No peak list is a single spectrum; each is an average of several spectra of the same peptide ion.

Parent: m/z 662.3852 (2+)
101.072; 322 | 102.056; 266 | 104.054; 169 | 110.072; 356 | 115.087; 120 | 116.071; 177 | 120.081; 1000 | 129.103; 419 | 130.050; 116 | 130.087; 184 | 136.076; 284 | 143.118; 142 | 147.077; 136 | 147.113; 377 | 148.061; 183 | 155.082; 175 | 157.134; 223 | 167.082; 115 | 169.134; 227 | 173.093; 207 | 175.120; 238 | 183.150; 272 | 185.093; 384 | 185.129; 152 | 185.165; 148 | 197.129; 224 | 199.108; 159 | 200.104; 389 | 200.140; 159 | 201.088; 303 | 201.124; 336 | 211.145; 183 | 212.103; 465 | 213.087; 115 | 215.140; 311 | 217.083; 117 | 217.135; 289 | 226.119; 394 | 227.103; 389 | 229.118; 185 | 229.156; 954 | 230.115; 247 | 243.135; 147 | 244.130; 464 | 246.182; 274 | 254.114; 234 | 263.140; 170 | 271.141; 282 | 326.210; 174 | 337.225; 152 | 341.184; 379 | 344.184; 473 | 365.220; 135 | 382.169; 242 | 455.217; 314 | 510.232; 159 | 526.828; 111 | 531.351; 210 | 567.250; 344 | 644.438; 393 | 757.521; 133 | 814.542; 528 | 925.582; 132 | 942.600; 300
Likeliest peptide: Q[Gln->pyro-Glu]AAQQGIITAIVK
Certainty: very strong
Modifications: cyclisation to pyroglutamate on Q1 | Formula: C59H102N16O18 | Calculated mass: 1322.7558 Da | Explained intensity: 36% | Order taken from the database: Q1-A3, T9-I11
What each peak is: 229.156 [y(2)-NH3]; 814.542 [y(8)]; 129.103 [y(1)-H2O]; 226.119 [a(3)]; 644.438 [y(6)]; 147.113 [y(1)]; 567.250 [b(6)]; 101.072 [Imm-Q]; 942.600 [y(9)]; 271.141 [int. AAQ]; 246.182 [y(2)]; 382.169 [b(4)]; 254.114 [b(3)]; 531.351 [y(5)]; 130.087 [y(1)-NH3]; 155.082 [a(2)]; 510.232 [b(5)]; 757.521 [y(7)]; 925.582 [y(9)-NH3]; 526.828 [y(10)-H2O²⁺]

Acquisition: The sample was sourced from Escherichia coli. Method used for fragmentation: HCD.